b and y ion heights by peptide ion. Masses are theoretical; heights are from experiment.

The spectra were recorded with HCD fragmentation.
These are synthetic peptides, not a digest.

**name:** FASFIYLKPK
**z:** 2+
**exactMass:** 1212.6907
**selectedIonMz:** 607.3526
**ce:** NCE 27
ProductMz	RA	Annotation
147.1128	70	y1
219.1128	100	b2
244.1656	82	y2
306.1448	41	b3
372.2605	31	y3
381.2496	13	y6 2+
453.2133	14	b4
485.3446	27	y4
498.2999	82	y8 2+
533.8184	26	y9 2+
534.2999	12	b9 2+
566.2973	21	b5
648.4079	87	y5
729.3607	12	b6
761.4920	47	y6
995.5924	74	y8

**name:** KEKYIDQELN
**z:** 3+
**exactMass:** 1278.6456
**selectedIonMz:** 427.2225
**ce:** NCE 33
ProductMz	RA	Annotation
133.0608	100	y1
246.1448	3	y2
258.1448	4	b2
386.2398	4	b3
389.2107	6	b6 2+
453.2400	6	b7 2+
517.7613	6	b8 2+
549.3031	4	b4
574.3033	1	b9 2+
662.3872	6	b5
777.4141	6	b6
905.4727	3	b7
1034.5153	4	b8

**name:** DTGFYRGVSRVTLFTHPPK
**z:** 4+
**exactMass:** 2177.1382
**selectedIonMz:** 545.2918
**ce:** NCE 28
ProductMz	RA	Annotation
147.1128	4	y1
171.1128	1	y3 2+
217.0819	15	b2
239.6423	1	y4 2+
244.1656	3	y2
290.1661	1	y5 2+
341.2183	16	y3
420.2423	1	y7 2+
478.2773	1	y4
532.3107	1	y14 3+
579.3250	2	y5
586.6652	7	y15 3+
613.3163	4	b16 3+
635.6880	8	y16 3+
645.6672	2	b17 3+
654.6951	100	y17 3+
688.3777	6	y18 3+
719.9119	1	y13 2+
726.8834	2	b13 2+
800.4175	2	b14 2+
850.9414	5	b15 2+

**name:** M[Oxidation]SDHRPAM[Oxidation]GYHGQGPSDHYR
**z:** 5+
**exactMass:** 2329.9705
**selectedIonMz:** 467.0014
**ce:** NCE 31
ProductMz	RA	Annotation
175.1190	36	y1
235.0747	5	b2
238.1242	68	y3 2+
295.6377	8	y4 2+
338.1823	100	y2
350.1017	6	b3
385.1760	23	y10 3+
387.6801	42	y6 2+
393.4954	7	b10 3+
416.1908	75	y7 2+
475.2412	87	y3
480.2201	67	y8 2+
508.7309	39	y9 2+
519.8823	8	b14 3+
531.2284	10	y14 3+
577.2603	21	y10 2+
590.2681	35	y4
677.3002	54	y5
687.3027	20	y12 2+
774.3529	37	y6
831.3744	44	y7
1016.4544	8	y9

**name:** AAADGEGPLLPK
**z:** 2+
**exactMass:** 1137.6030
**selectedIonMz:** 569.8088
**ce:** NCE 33
ProductMz	RA	Annotation
143.0815	72	b2
147.1128	41	y1
214.1186	17	b3
244.1656	100	y2
329.1456	10	b4
357.2496	13	y3
567.3865	7	y5
624.4079	36	y6
810.4720	33	y8
925.4989	30	y9
996.5360	26	y10

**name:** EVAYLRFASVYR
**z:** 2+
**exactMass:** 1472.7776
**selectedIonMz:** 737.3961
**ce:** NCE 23
ProductMz	RA	Annotation
175.1190	70	y1
229.1183	11	b2
300.1554	12	b3
338.1823	8	y2
437.2507	4	y3
463.2187	6	b4
506.2903	3	y8 2+
524.2827	7	y4
576.3028	3	b5
587.8220	5	y9 2+
595.3198	5	y5
672.8748	100	y11 2+
742.3882	19	y6

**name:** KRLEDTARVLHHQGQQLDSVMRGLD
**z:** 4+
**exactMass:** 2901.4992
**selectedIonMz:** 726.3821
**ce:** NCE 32
ProductMz	RA	Annotation
134.0448	13	y1
247.1288	7	y2
285.2033	5	b2
460.2514	7	y4
485.7751	7	b8 2+
486.2759	19	b12 3+
528.9621	27	b13 3+
535.3093	9	b9 2+
547.9692	24	b14 3+
590.6555	46	b15 3+
591.8513	12	b10 2+
633.3416	36	b16 3+
642.3569	39	b5
660.3807	100	b11 2+
671.0363	6	b17 3+
690.3604	14	y6
709.3787	15	b18 3+
728.9102	60	b12 2+
754.3904	8	y20 3+
777.3923	41	y7
792.3834	5	y14 2+
792.9395	12	b13 2+
821.4503	5	b14 2+
885.4796	13	b15 2+
892.4193	49	y8
1005.5034	18	y9
1133.5619	6	y10
1318.6420	11	y12

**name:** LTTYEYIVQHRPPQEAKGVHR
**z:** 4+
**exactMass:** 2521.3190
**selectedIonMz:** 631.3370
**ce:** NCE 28
ProductMz	RA	Annotation
175.1190	6	y1
215.1390	15	b2
468.2677	2	y4
546.9694	8	y14 3+
559.8069	8	y10 2+
576.3019	2	b14 3+
584.6641	8	y15 3+
608.2926	3	b5
637.8574	10	y11 2+
639.0185	32	y16 3+
682.0327	37	y17 3+
706.3869	11	y12 2+
736.3871	38	y18 3+
770.0697	76	y19 3+
770.4162	100	y13 2+
783.4097	5	b20 3+
803.7523	32	y20 3+
819.9504	19	y14 2+
876.4924	10	y15 2+
928.4705	2	b15 2+
958.0241	5	y16 2+
1022.5454	7	y17 2+
1118.6066	3	y10